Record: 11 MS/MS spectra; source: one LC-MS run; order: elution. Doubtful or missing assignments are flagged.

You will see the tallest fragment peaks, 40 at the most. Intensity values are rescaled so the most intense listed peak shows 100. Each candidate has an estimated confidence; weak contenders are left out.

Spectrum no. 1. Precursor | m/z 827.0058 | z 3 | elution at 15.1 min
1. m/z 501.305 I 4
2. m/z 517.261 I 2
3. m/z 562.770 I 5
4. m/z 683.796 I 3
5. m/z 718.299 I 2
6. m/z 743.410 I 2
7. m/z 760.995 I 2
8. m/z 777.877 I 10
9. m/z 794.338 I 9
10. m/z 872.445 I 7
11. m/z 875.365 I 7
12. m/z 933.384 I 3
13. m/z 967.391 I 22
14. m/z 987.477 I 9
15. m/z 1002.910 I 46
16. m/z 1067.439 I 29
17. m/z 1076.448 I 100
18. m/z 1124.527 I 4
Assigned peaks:
501.305  y5
743.410  y8 +NGA
872.445  y9 +E
987.477  y10 +D
1124.527  y11 +H
562.770  y11++
875.365  y16++
967.391  y18-H3PO4++
1002.910  y19-H3PO4++
1076.448  y20-H3PO4++
794.338  parent-H3PO4+++
Assignment: TKFAS(ph)DDEHDEHDENGATGPVK
Posterior probability: 90%
Molecular formula: C99H148N29O44P | Observed mass: 2477.996 Da | Residues whose order the peaks leave open: T1-D6, D7-E11, N15-A17, T18-K22

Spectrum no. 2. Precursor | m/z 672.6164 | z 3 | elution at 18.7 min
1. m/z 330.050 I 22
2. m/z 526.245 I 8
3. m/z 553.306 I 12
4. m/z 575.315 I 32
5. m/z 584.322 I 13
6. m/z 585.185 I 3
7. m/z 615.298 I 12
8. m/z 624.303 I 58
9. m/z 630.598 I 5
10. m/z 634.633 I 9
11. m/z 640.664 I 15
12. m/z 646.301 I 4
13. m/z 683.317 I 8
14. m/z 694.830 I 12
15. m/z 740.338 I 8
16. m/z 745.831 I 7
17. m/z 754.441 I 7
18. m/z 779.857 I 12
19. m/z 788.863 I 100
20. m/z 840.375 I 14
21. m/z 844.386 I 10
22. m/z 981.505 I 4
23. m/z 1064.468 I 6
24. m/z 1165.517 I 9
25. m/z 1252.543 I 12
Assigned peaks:
624.303  y5
840.375  y7 +SE
1064.468  y9 +SH
1165.517  y10 +T
1252.543  y11 +S
683.317  y12++ +L
740.338  y13++ +N
788.863  y14++ +P
779.857  y14-H2O++
844.386  y15-NH3++
Assignment: GS(ph)SQPNLSTSHSEQEYGK
Posterior probability: 50%
Alternatives: GSS(ph)QPNLSTSHSEQEYGK, 35%
Observed mass: 2014.827 Da

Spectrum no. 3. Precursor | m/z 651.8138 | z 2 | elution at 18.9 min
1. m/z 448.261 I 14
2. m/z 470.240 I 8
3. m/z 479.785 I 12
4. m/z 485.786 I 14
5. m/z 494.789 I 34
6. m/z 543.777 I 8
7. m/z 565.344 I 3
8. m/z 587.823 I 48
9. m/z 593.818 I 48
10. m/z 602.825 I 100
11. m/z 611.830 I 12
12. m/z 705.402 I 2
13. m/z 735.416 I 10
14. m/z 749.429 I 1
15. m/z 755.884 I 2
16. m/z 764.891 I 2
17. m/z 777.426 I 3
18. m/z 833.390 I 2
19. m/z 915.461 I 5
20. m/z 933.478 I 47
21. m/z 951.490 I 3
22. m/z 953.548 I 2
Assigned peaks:
833.390  y7
543.777  y9++ +PR
470.240  b4
777.426  b7 +PPI
735.416  y7-H3PO4
494.789  y9-H3PO4++
933.478  b9-H3PO4
749.429  a7
602.825  parent-H3PO4++
Assignment: SEPRPPISS(ph)PR
Posterior probability: 80%
Alternatives: SEPRPPIS(ph)SPR, 10%
Observed mass: 1301.613 Da

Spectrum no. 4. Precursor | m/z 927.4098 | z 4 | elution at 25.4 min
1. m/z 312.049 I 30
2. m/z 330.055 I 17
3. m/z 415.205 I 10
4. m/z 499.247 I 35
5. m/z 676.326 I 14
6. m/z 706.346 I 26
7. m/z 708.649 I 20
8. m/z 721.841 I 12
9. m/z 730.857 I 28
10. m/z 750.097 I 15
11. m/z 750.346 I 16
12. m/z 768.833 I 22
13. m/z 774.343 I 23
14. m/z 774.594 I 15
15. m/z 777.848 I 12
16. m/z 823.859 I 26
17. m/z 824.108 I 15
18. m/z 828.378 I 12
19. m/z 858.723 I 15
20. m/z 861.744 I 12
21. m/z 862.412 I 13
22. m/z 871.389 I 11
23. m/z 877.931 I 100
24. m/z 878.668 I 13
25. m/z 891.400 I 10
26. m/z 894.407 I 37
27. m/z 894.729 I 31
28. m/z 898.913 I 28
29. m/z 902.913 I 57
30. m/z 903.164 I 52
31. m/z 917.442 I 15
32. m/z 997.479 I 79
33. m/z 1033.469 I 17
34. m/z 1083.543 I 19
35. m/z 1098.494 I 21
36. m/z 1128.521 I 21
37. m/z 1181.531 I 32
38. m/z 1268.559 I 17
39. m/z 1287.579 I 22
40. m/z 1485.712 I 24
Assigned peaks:
706.346  y8
997.479  y11 +PGH
499.247  y11++
730.857  y16++
708.649  y22+++
415.205  b3 +IWD
1033.469  b20++
721.841  y16-H2O++
1287.579  y28-H2O++
1485.712  b15-H3PO4
902.913  parent-H3PO4++++
903.164  parent-H3PO4++++ isotope
Assignment: IWDPTPSHT(ph)PAGAATPGRGDT(ph)PGHATPGHGGATSSAR
Posterior probability: 15%
Alternatives: IWDPT(ph)PSHTPAGAATPGRGDT(ph)PGHATPGHGGATSSAR, 10%; IWDPTPSHTPAGAAT(ph)PGRGDT(ph)PGHATPGHGGATSSAR, 5%
Observed mass: 3705.610 Da

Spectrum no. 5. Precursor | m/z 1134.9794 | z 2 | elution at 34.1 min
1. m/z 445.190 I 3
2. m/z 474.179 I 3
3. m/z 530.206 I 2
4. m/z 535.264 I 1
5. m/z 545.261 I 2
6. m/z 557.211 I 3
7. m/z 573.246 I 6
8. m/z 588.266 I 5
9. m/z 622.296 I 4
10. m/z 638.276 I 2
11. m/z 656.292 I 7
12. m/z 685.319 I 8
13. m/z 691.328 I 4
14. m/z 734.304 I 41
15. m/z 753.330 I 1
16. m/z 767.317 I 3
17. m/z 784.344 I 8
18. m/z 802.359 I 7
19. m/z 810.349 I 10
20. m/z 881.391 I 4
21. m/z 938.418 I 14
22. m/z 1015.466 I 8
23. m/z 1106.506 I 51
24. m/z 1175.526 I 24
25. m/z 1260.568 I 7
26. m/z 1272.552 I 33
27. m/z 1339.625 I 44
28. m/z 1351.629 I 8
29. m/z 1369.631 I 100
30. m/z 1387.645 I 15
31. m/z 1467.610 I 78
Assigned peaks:
535.264  y5
622.296  y6 +S
753.330  y7 +M
810.349  y8 +G
881.391  y9 +A
938.418  y10 +G
1106.506  y12 +PA
1467.610  y15 +PPS(ph)
734.304  y15++
445.190  b4
573.246  b5 +Q
802.359  b7 +TQ
1175.526  y13-H3PO4
588.266  y13-H3PO4++
1369.631  y15-H3PO4
685.319  y15-H3PO4++
656.292  b6-H2O
784.344  b7-H2O
474.179  SEEQ internal
Assignment: VSEEQTQPPS(ph)PAGAGMSTAMGR
Posterior probability: 99%
Molecular formula: C88H146N27O37PS2 | Observed mass: 2267.944 Da | Residues whose order the peaks leave open: V1-E4, T6-Q7, P8-S10, P11-A12, T18-R22

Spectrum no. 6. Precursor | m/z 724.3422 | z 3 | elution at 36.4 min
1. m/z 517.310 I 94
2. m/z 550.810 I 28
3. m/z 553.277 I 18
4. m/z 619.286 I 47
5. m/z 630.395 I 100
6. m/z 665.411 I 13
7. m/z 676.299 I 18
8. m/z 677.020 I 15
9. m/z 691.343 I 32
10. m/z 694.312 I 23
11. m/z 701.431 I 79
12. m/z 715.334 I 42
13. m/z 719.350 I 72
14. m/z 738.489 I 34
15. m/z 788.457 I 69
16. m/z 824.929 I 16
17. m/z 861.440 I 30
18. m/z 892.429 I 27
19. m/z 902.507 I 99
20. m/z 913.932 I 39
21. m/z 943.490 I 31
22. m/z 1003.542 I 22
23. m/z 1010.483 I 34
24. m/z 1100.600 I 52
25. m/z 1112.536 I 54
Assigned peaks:
517.310  y4
630.395  y5 +I
701.431  y6 +A
788.457  y7 +S
902.507  y8 +N
1003.542  y9 +T
1100.600  y10 +P
550.810  y10++
Assignment: TGSS(ph)PNSVSSSPTNSAITQLR
Posterior probability: 30%
Alternatives: TGSSPNSVSSS(ph)PTNSAITQLR, 20%; TGSSPNS(ph)VSSSPTNSAITQLR, 10%; TGSSPNSVS(ph)SSPTNSAITQLR, 10%
Observed mass: 2170.005 Da

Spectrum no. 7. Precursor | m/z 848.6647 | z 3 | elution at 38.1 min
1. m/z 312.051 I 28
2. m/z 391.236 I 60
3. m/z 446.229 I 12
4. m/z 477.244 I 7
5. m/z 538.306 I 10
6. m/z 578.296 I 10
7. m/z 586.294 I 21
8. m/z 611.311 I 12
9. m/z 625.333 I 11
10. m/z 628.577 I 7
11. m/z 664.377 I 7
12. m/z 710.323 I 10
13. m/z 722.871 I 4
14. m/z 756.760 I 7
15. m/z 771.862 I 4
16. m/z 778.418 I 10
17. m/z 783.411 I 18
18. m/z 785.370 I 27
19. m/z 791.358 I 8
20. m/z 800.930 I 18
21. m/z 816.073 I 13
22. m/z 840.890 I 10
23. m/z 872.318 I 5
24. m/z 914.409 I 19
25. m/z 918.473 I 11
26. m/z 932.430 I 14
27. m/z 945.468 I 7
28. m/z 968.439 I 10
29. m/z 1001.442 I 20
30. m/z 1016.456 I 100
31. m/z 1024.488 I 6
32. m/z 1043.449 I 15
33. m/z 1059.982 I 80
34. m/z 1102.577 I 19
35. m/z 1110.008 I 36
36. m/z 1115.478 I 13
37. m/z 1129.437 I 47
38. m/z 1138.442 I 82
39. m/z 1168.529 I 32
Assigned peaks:
391.236  y3 +PFK
538.306  y4 +F
625.333  y5 +S
785.370  y6 +C(cam)
914.409  y7 +E
1001.442  y8 +S
1115.478  y9 +N
1138.442  y20-H3PO4++
1129.437  b11-H3PO4
Assignment: AVSGYQSHDDS(ph)SDNSEC(cam)SFPFK
Posterior probability: 30%
Alternatives: AVSGYQS(ph)HDDSSDNSEC(cam)SFPFK, 25%; AVSGYQSHDDSS(ph)DNSEC(cam)SFPFK, 15%; AVS(ph)GYQSHDDSSDNSEC(cam)SFPFK, 15%
Observed mass: 2542.972 Da

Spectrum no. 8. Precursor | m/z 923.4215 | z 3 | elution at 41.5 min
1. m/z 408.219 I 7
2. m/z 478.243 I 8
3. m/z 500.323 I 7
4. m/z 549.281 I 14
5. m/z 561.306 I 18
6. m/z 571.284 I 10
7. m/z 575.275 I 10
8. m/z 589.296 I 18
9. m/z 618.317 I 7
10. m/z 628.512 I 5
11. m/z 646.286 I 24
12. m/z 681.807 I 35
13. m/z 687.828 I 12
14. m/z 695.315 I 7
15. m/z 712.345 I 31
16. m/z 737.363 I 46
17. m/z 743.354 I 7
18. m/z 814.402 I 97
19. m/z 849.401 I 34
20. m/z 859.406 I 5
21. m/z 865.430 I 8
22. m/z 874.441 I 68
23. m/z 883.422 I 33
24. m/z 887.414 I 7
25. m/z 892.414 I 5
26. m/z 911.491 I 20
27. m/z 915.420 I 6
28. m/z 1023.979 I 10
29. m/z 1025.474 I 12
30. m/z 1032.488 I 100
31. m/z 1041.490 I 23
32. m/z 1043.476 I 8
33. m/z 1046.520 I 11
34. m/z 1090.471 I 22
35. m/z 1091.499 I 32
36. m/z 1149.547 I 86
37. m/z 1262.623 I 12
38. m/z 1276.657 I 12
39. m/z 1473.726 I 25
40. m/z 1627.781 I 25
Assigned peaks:
478.243  y4
549.281  y5 +A
712.345  y6 +Y
849.401  y7 +H
1149.547  y11
575.275  y11++
1262.623  y12 +L
1473.726  y15 +PGG
737.363  y15++
1627.781  y17 +PG
814.402  y17++
1090.471  y22++
589.296  b5
887.414  b8 +PNS
695.315  y6-NH3
1041.490  y22-H3PO4++
408.219  b4-H2O
571.284  b5-H2O
1043.476  b10-H3PO4
561.306  a5
Assignment: LPNTYPNSSS(ph)PGPGGLGGSVHYATMAR
Posterior probability: 65%
Alternatives: LPNTYPNSS(ph)SPGPGGLGGSVHYATMAR, 15%; LPNTYPNS(ph)SSPGPGGLGGSVHYATMAR, 5%
Observed mass: 2767.243 Da

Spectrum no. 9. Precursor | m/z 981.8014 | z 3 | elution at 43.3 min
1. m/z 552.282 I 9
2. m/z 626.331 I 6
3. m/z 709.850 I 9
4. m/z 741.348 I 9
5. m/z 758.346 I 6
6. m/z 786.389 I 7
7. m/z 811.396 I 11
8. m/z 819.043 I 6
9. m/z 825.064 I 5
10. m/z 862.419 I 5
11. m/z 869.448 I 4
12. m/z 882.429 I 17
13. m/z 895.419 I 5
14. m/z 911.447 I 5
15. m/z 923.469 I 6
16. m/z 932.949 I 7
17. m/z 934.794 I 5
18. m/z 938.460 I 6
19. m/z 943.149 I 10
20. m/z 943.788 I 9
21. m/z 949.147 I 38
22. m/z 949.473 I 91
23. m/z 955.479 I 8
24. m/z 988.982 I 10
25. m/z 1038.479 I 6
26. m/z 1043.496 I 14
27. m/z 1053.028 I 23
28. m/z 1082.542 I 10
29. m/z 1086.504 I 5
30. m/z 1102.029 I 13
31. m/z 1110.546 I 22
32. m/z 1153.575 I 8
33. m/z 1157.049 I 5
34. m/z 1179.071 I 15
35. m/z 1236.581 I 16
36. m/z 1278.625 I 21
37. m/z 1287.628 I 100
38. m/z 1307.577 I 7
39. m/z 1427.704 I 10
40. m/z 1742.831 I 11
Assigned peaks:
1102.029  y18++
626.331  b5
741.348  b6 +D
869.448  b7 +K
1427.704  b12
1742.831  b15 +SID
552.282  y9-H3PO4++
709.850  y12-H3PO4++
938.460  y16-H3PO4++
988.982  y17-H3PO4++
1053.028  y18-H3PO4++
1110.546  y19-H3PO4++
1179.071  y20-H3PO4++
1236.581  y21-H3PO4++
1287.628  b22-H3PO4++
949.147  parent-H3PO4+++
949.473  parent-H3PO4+++ isotope
Assignment: LFLDHDKTLQTDSIDS(ph)FETQRTPR
Posterior probability: 45%
Alternatives: LFLDHDKTLQTDSIDSFETQRT(ph)PR, 35%; LFLDHDKTLQTDSIDSFET(ph)QRTPR, 10%
Observed mass: 2942.382 Da

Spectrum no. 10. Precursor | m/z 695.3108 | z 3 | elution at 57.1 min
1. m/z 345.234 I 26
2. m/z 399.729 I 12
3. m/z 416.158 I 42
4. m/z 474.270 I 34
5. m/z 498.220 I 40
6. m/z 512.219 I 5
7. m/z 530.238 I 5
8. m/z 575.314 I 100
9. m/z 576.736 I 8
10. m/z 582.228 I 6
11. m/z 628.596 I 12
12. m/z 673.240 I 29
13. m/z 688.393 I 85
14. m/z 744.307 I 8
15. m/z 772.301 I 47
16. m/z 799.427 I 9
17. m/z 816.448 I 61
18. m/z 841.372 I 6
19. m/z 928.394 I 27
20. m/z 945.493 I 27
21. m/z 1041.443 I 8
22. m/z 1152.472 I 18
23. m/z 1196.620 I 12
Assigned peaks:
474.270  y4
575.314  y5 +T
688.393  y6 +L
816.448  y7 +Q
945.493  y8 +E
416.158  b3 +DHY
673.240  b5 +PC(cam)
772.301  b6 +V
799.427  y7-NH3
399.729  y7-H2O++
1041.443  b9-H3PO4
744.307  a6
Assignment: DHYPC(cam)VSS(ph)LEQLTELGR
Posterior probability: 60%
Alternatives: DHYPC(cam)VS(ph)SLEQLTELGR, 40%
Observed mass: 2082.911 Da

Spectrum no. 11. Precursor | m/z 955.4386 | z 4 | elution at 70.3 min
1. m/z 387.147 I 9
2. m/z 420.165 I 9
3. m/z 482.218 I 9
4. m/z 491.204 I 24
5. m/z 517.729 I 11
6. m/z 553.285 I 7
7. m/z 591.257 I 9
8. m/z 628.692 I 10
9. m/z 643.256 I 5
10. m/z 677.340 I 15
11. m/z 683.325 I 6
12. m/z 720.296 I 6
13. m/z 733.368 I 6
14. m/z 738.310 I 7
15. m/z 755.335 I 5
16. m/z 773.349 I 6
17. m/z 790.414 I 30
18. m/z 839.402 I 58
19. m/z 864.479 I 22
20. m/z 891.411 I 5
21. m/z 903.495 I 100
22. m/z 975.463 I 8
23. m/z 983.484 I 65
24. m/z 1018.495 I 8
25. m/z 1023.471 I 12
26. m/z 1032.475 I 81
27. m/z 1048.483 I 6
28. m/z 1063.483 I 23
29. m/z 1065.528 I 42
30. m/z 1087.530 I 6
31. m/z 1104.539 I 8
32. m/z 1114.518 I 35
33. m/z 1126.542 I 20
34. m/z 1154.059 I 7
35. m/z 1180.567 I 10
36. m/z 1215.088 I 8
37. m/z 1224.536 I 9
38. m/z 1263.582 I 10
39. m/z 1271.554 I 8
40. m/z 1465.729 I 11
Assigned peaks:
903.495  y9
1465.729  y14
733.368  y14++
839.402  y16++ +PD
1032.475  y20++
738.310  b6
790.414  y16-H3PO4++
983.484  y20-H3PO4++
1023.471  y20-H2O++
591.257  b5-H2O
720.296  b6-H2O
Assignment: QIS(ph)ISEPQAFLFGQEPSSDPDGAPRT(ph)PPGVTFSAK
Posterior probability: 35%
Alternatives: QISIS(ph)EPQAFLFGQEPSSDPDGAPRT(ph)PPGVTFSAK, 20%
Observed mass: 3817.725 Da

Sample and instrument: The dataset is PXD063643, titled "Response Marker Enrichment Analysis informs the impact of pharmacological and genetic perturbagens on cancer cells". Biological source: Homo sapiens. The sample: strain: P31/FUJ; material: acute myeloid leukaemia cell line cells; health: acute myeloid leukaemia; treatment: cytarabine; dose: 2 µM; time: 24 h; extract: phosphopeptide enrichment (TiO2). Peptides were generated by digestion with trypsin. Note that the instrument was Q Exactive.